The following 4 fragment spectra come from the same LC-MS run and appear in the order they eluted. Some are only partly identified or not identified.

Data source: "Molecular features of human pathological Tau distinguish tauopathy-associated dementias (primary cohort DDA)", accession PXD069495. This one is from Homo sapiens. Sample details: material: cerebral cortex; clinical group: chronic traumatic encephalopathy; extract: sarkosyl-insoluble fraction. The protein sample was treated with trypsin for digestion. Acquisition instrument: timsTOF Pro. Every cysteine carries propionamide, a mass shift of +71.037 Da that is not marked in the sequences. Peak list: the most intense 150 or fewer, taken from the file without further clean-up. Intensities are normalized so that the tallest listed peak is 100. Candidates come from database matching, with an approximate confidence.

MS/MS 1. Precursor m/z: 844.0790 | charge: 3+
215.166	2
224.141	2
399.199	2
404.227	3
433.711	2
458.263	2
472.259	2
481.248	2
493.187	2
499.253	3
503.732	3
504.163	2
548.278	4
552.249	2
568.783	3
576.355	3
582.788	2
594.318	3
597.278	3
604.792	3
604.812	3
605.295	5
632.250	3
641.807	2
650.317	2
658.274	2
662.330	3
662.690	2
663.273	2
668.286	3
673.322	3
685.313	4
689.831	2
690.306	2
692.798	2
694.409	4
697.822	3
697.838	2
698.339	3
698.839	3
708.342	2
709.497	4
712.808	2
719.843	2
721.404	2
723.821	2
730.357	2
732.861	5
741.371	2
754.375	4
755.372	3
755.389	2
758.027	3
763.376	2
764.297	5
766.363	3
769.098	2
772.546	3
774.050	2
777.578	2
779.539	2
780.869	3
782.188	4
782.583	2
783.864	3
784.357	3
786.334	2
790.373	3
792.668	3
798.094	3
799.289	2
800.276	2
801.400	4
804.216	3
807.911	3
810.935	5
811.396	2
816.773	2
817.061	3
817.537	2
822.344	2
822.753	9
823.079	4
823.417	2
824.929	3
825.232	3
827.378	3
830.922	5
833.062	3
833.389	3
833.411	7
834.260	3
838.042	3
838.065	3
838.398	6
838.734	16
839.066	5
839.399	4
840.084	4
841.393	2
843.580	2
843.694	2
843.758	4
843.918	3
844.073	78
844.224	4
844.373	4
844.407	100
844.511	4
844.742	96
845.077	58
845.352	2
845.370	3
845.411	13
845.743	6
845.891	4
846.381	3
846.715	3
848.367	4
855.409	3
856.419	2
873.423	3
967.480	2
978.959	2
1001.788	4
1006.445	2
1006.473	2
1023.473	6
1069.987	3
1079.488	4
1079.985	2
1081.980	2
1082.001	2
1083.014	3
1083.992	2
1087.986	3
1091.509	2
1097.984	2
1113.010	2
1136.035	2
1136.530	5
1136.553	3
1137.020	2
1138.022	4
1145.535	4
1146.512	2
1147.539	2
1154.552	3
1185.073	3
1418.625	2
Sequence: not identified
Measured neutral mass: 2529.215 Da

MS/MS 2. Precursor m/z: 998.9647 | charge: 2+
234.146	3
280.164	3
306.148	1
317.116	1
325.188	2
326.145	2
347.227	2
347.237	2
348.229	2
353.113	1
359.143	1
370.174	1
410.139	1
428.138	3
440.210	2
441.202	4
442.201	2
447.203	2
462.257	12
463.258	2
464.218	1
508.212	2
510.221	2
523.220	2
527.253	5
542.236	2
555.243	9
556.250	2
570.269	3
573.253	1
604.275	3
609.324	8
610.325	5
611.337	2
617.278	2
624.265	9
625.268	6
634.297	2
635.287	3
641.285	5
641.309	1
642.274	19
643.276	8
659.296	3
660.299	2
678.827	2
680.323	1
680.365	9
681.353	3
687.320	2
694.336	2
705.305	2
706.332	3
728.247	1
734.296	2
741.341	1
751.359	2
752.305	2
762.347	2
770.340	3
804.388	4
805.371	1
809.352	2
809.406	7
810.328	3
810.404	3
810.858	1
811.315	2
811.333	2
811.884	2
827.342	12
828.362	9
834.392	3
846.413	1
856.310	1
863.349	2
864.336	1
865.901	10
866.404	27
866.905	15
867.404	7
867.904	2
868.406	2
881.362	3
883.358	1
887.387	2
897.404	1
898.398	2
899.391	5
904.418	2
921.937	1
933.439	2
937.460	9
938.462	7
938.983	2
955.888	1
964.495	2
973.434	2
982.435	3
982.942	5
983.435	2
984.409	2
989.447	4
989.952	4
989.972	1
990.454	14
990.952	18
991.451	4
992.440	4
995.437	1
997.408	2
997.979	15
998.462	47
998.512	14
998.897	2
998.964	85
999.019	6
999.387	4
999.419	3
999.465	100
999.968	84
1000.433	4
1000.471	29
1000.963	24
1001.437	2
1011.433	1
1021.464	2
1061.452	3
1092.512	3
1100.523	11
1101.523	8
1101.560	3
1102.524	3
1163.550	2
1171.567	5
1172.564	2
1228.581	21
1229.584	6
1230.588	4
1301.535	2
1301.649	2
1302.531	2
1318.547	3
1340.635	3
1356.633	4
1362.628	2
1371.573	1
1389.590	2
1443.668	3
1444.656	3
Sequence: QTIDNS[Dehydrated]QGAYQEAFDISK - strong, 85% / something unlisted - very weak, 15%
Source protein: 14-3-3 protein theta (YWHAQ, P27348)
Protein positions: 140-157
Organism: Homo sapiens
Measured neutral mass: 1995.915 Da
Ions assigned: parent++ (998.964), y11+ (1228.581), parent-NH3++ isotope (990.952), parent-NH3++ (990.454), y4+ (462.257), y9+ (1100.523), b5-NH3+ (555.243), y6+ (680.365), b6-NH3+ (624.265), y8+ (937.460), y5+ (609.324), y9+ isotope (1101.523), y8+ isotope (938.462), y7+ (809.406), y11+ isotope (1229.584), b6-NH3+ isotope (625.268), b6+ (641.285), y5+ isotope (610.325), y10+ (1171.567), y12+ (1356.633), b4-NH3+ (441.202), parent-NH3++ 2nd isotope (991.451), y11+ 2nd isotope (1230.588), y7+ isotope (810.404), y2+ (234.146), y9+ 2nd isotope (1102.524), b4-H2O+ (440.210), y10+ isotope (1172.564), y4+ isotope (463.258), b5-NH3+ isotope (556.250), y12++ (678.827), b8-NH3+ (809.352), b3-H2O+ (325.188), int(S[Dehydrated]QGA) (326.145), y3+ (347.227), parent-H2O++ (989.972), b9+ (897.404), b13-NH3+ (1371.573)

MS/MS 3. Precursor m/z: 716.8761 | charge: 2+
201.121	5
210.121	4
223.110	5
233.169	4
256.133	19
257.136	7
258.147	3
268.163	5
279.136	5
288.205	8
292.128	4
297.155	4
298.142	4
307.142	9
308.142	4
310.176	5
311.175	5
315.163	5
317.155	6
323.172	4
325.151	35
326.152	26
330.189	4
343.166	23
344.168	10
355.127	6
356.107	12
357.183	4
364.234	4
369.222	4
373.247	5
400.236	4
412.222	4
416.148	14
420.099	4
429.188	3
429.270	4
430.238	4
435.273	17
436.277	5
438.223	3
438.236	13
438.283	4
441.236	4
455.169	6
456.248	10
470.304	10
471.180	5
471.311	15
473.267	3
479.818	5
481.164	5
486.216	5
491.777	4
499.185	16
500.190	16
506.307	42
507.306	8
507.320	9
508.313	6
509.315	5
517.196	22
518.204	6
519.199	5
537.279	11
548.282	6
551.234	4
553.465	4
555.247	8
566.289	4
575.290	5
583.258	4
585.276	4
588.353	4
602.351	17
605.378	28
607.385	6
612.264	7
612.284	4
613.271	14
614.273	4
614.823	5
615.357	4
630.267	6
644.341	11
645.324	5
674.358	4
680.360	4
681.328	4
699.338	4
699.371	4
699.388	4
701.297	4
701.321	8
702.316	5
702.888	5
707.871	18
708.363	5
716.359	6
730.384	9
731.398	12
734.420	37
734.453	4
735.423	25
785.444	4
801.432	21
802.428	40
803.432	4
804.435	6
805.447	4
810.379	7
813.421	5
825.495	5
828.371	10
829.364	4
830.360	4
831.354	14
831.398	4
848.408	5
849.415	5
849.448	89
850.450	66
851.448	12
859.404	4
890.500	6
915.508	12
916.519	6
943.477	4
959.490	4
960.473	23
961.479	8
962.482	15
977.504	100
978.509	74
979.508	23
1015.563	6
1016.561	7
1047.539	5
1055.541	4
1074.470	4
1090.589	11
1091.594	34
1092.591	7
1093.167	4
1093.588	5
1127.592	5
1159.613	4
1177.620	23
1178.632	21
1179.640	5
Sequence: [Formyl]-VQSLQDEVAFLR - strong, 85% / something unlisted - very weak, 15%
Source protein: Neurofilament medium polypeptide (NEFM, P07197)
Protein positions: 224-235
Organism: Homo sapiens
Measured neutral mass: 1431.738 Da
Ions assigned: y8+ (977.504), y7+ (849.448), y8+ isotope (978.509), y7+ isotope (850.450), y4+ (506.307), y6+ (734.420), b3-H2O+ (325.151), y5+ (605.378), y6+ isotope (735.423), y8+ 2nd isotope (979.508), y8-NH3+ (960.473), y10+ (1177.620), b3+ (343.166), y10+ isotope (1178.632), b2+ (256.133), parent-H2O++ (707.871), y3+ (435.273), b4-H2O+ (438.236), y7+ 2nd isotope (851.448), y11-H2O++ (644.341), y9+ (1090.589), y9-NH3++ (537.279), b7+ (828.371), b3+ isotope (344.168), b4+ (456.248), y2+ (288.205), y8-NH3+ isotope (961.479), y4+ isotope (507.306), b7-H2O+ (810.379), b2+ isotope (257.136), a3+ (315.163), parent-NH3++ (708.363), y10+ 2nd isotope (1179.640), y3+ isotope (436.277), y10-H2O+ (1159.613), b6-H2O+ (681.328), b5-H2O+ (566.289), y8-H2O+ (959.490), y5-NH3+ (588.353), b6+ (699.338)

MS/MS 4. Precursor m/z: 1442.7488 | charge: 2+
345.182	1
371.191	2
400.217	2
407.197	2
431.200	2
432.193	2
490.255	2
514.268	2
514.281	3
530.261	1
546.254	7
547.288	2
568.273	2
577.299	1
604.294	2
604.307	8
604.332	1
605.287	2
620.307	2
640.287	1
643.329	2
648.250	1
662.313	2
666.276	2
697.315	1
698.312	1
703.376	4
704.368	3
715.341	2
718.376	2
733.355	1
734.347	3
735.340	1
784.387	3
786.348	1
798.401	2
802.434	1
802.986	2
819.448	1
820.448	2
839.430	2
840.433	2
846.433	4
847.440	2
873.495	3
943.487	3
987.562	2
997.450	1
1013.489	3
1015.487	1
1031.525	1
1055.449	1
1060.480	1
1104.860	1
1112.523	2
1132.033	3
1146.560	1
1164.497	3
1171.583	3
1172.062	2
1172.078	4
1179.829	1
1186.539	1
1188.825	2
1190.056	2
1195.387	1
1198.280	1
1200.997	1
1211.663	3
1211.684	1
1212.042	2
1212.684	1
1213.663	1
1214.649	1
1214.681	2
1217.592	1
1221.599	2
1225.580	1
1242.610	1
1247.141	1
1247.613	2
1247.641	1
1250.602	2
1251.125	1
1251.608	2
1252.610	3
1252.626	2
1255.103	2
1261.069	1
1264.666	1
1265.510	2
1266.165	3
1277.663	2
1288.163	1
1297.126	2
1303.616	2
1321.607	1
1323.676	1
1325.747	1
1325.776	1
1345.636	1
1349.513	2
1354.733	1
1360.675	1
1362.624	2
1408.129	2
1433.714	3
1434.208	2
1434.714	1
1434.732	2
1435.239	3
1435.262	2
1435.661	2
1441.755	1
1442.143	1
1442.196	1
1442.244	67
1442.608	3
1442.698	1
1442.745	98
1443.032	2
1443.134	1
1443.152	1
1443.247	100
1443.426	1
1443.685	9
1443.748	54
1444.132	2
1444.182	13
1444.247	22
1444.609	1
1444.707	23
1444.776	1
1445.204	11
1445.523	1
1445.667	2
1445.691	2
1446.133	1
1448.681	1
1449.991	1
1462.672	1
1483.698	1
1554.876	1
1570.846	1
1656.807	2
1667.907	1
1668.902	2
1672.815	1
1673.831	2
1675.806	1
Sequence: LQDAFSAIGQN[Deamidated]ADLDLPQIAVVGGQSAGK - weak, 40% / LQDAFSAIGQNADLDLPQIAVVGGQSAGK with an M+1 precursor - weak, 40% / something unlisted - very weak, 20%
Measured neutral mass: 2883.483 Da
Ions assigned, assuming the first: parent++ (1442.745), y7+ (604.307), b8+ (846.433), y8+ (703.376), b10-H2O+ (1013.489), y13+ (1211.663), y10+ (873.495), parent-H2O++ (1433.714), b6+ (662.313), y5+ (490.255), y17+ isotope (1668.902), b8+ isotope (847.440), y6+ (547.288), parent-H2O++ isotope (1434.208), b14+ (1445.667), b7-H2O+ (715.341), b16-NH3+ (1656.807), b16+ (1673.831), y17+ (1667.907), b11+ (1146.560), b12+ (1217.592), b10+ (1031.525), y9+ (802.434), y4-NH3+ (345.182), parent-H2O++ 2nd isotope (1434.714), y26++ (1264.666), y6-NH3+ (530.261), b7+ (733.355)